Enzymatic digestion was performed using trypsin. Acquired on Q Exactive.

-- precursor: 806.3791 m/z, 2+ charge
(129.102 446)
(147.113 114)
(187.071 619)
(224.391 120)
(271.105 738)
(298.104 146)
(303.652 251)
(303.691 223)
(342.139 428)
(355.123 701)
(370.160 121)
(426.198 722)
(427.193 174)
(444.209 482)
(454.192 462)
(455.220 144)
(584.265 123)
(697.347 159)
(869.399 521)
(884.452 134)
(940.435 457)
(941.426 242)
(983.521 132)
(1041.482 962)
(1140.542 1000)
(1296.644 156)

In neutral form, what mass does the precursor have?
By the relation M = (m/z − 1.00728) × 2, M is 1610.744 Da.

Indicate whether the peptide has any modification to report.
No modification to report.

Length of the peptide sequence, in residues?
16 residues in total.

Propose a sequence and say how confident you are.
EGEGVVTAGDIELAHD
ID confidence: 99%
Close rivals: none found

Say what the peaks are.
271.105 y2, 342.139 y3, 455.220 y4, 584.265 y5, 697.347 y6, 869.399 y8, 940.435 y9, 1041.482 y10, 1140.542 y11, 1296.644 y13, 187.071 b2, 426.198 y8-H2O++, 298.104 b3-H2O, 355.123 b4-H2O, 454.192 b5-H2O

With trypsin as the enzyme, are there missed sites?
It has none.

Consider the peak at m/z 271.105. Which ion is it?
The peak at m/z 271.105 is the ion y2, which here means the last 2 residues (HD), charge 1+.

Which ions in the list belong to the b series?
b2.